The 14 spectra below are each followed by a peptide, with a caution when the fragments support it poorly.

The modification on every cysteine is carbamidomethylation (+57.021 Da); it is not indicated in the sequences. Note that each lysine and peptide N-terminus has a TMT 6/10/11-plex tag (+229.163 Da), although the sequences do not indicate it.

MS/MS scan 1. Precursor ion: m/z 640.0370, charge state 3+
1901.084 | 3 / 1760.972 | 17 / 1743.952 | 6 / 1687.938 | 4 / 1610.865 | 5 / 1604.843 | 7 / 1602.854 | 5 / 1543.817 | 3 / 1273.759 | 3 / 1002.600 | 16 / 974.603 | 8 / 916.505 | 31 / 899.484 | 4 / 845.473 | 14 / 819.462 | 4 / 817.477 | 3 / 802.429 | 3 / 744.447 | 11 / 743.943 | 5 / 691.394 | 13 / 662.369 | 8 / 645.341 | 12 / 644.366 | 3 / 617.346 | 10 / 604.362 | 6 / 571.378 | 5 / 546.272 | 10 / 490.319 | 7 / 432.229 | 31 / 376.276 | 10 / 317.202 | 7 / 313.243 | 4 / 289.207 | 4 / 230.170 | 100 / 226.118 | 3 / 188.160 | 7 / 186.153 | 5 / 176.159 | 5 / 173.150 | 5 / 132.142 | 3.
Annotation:
mz,ion
376.276,y1 +K
490.319,y2 +N
604.362,y3 +N
691.394,y4 +S
916.505,y6 +PQ
1273.759,y7 +K
743.943,y10++ +GGV
317.202,b1 +S
432.229,b2 +D
546.272,b4 +GG
645.341,b5 +V
1002.600,b6 +K
802.429,y5-NH3
899.484,y6-NH3
289.207,a1
617.346,a5
974.603,a6
226.118,int(PQ)
571.378,int(GGVK)
230.170,cleaved tag
Rank 1: SDGGVKPQSNNK (prob. 99%)

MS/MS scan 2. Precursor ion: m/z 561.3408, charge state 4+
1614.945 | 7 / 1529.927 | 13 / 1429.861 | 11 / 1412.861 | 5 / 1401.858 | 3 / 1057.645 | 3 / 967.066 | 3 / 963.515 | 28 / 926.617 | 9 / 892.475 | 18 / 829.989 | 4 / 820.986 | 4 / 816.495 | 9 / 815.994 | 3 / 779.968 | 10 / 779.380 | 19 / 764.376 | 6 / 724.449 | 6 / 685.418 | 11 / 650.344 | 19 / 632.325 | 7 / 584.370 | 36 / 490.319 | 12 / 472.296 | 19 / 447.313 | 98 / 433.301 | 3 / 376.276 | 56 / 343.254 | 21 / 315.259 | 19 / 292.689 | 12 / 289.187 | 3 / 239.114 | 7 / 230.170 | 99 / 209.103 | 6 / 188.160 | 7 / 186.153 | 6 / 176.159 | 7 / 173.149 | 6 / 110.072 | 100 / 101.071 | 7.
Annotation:
mz,ion
376.276,y1 +K
447.313,y2 +A
584.370,y3 +H
292.689,y3++
685.418,y4 +T
1429.861,b8
829.989,b10++ +QT
926.617,b4-NH3
820.986,b10-H2O++
209.103,int(HA)
239.114,int(TH)
101.071,imm. Q
110.072,imm. H
230.170,cleaved tag
Rank 1: KLSRPFQNQTHAK (prob. 95%)

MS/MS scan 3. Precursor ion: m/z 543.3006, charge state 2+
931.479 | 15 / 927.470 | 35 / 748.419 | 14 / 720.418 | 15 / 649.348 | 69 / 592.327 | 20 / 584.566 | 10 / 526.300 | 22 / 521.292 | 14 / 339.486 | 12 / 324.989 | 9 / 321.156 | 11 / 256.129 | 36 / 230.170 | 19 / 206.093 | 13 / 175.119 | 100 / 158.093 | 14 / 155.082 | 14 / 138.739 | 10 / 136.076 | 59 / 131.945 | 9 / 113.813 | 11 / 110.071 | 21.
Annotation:
mz,ion
175.119,y1 +R
521.292,b3 +GSF
592.327,b4 +A
649.348,b5 +G
748.419,b6 +V
158.093,y1-NH3
321.156,y2-NH3
136.076,imm. Y
230.170,cleaved tag
Rank 1: GSFAGVYR (prob. 85%)

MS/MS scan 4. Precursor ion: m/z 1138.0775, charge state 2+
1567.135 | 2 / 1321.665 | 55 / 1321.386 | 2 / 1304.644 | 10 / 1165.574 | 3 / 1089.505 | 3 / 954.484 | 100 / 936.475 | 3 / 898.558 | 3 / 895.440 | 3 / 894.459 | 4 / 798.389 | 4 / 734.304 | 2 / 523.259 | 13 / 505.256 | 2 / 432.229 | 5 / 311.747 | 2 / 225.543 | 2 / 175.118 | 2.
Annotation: no assignments
Rank 1: unassigned

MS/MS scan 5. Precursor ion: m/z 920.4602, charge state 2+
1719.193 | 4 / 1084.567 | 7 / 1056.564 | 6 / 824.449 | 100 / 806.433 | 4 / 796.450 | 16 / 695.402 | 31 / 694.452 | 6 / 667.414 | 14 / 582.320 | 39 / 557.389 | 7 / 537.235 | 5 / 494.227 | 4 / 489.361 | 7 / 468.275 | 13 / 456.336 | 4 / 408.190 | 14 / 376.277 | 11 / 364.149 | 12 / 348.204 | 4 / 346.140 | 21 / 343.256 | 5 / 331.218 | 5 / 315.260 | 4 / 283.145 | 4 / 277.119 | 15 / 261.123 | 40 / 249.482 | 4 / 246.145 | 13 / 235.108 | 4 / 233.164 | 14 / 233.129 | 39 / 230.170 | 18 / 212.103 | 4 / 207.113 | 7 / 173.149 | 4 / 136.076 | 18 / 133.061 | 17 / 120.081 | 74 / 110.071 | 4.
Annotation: no assignments
Rank 1: unknown

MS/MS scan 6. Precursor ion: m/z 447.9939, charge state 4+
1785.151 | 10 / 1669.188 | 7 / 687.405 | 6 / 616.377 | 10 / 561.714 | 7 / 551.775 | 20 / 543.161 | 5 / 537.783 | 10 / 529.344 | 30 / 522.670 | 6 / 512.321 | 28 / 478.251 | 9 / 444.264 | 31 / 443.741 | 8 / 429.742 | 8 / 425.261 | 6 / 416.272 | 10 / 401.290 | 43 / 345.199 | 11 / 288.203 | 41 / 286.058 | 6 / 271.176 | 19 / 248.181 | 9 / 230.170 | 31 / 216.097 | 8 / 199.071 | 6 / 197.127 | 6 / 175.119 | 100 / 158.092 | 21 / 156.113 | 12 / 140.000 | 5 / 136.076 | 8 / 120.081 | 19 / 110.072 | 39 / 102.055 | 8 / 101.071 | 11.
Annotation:
mz,ion
175.119,y1 +R
288.203,y2 +L
401.290,y3 +I
529.344,y4 +Q
616.377,y5 +S
687.405,y6 +A
443.741,b5++
551.775,b7++ +SE
158.092,y1-NH3
271.176,y2-NH3
512.321,y4-NH3
478.251,b6-H2O++
216.097,int(SQ)
101.071,imm. Q
102.055,imm. E
110.072,imm. H
120.081,imm. F
230.170,cleaved tag
Rank 1: RHFSESEASQILR (prob. 98%)

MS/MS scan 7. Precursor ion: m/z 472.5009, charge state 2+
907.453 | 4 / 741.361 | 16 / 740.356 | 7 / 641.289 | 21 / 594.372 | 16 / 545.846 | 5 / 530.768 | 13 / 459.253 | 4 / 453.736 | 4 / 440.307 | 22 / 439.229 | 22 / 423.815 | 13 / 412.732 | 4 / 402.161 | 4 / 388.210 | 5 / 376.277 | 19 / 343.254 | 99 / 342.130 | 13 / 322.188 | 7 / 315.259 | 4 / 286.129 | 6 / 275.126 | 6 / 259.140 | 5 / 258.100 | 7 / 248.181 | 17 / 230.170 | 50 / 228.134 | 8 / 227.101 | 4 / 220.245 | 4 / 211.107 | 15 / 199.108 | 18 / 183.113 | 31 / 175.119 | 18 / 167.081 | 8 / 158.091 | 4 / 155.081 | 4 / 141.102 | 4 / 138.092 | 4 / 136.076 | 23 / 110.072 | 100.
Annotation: no assignments
Rank 1: no peptide assigned

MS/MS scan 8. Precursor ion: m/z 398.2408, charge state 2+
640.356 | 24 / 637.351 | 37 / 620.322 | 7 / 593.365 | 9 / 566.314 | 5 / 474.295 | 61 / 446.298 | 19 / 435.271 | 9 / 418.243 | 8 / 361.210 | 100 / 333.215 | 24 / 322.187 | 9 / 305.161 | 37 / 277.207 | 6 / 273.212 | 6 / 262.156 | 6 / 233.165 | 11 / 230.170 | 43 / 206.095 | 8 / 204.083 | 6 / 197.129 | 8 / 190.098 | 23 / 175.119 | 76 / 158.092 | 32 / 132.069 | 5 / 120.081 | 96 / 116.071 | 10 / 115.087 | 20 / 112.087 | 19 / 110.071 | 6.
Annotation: no assignments
Rank 1: no peptide assigned

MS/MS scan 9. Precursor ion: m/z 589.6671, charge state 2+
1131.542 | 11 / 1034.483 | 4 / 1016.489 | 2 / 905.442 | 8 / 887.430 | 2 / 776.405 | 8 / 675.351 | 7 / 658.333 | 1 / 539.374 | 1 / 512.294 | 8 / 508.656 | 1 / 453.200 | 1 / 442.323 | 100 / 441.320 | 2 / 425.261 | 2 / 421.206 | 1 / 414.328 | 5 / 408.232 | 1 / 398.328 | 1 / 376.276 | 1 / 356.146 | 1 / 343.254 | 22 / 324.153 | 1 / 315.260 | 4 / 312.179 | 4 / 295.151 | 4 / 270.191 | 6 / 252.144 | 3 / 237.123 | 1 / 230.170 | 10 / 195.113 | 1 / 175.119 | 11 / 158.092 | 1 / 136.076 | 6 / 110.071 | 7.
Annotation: no assignments
Rank 1: not identified

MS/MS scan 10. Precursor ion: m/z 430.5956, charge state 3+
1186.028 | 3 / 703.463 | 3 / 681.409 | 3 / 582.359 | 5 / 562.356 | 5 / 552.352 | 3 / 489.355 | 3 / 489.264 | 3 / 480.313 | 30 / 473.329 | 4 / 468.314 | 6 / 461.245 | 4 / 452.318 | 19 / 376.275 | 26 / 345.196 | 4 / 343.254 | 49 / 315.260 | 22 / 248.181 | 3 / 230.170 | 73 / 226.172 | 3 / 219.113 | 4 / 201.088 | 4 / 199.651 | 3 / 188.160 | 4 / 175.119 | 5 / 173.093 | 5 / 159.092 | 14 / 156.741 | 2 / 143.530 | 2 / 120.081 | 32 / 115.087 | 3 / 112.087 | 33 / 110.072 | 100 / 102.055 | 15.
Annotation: no assignments
Rank 1: unknown

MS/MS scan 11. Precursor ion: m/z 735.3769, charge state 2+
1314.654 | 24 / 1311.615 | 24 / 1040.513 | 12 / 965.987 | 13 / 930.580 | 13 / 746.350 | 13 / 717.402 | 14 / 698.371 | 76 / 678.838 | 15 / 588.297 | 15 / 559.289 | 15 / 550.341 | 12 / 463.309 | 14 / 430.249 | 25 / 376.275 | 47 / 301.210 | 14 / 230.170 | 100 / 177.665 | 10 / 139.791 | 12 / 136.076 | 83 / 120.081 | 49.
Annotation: no assignments
Rank 1: none found

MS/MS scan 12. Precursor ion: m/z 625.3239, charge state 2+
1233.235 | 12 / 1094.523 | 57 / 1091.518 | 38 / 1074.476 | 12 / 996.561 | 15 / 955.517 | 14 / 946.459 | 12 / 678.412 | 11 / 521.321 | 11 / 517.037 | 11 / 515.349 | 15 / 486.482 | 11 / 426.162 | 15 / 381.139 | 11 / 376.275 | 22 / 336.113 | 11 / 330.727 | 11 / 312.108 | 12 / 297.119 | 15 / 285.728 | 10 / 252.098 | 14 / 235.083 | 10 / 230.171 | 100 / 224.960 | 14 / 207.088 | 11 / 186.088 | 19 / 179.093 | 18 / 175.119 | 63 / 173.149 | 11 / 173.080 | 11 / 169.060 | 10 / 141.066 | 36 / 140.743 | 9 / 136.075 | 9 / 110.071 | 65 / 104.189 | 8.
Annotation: no assignments
Rank 1: no confident match

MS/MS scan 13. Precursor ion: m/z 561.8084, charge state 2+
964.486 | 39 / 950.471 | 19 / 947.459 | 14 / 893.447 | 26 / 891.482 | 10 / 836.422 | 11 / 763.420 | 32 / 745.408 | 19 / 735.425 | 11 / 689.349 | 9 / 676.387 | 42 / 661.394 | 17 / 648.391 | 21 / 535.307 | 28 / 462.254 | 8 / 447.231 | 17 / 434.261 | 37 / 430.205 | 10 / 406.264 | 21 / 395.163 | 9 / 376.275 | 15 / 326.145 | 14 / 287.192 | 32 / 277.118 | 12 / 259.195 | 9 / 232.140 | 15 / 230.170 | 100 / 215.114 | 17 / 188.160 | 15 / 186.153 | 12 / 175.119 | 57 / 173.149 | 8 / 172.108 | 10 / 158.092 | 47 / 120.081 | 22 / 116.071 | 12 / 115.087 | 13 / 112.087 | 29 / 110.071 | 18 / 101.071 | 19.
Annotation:
mz,ion
175.119,y1 +R
232.140,y2 +G
447.231,y4 +SQ
836.422,y7 +FEI
287.192,b1 +G
434.261,b2 +F
676.387,b4 +EI
763.420,b5 +S
891.482,b6 +Q
158.092,y1-NH3
215.114,y2-NH3
430.205,y4-NH3
745.408,b5-H2O
259.195,a1
406.264,a2
535.307,a3
648.391,a4
735.425,a5
277.118,int(FE)
101.071,imm. Q
112.087,imm. R-NH3
120.081,imm. F
230.170,cleaved tag
Rank 1: GFEISQGR (prob. 85%)

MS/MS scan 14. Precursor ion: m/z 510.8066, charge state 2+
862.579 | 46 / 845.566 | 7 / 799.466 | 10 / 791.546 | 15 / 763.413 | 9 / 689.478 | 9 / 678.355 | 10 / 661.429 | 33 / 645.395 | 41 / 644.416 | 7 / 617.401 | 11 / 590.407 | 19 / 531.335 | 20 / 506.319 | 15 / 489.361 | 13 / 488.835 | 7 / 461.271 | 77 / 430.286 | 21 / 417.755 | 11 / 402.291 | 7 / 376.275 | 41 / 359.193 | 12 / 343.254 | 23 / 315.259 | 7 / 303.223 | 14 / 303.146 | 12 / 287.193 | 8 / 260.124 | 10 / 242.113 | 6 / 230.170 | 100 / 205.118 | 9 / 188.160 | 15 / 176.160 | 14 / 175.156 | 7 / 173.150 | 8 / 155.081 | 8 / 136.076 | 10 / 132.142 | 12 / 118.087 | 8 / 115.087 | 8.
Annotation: no assignments
Rank 1: unknown

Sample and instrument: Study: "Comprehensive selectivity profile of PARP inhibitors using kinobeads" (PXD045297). The sample material stems from Homo sapiens. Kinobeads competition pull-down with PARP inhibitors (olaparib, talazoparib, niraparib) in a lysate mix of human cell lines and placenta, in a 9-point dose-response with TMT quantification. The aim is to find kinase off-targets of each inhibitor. Proteolytic enzyme: trypsin.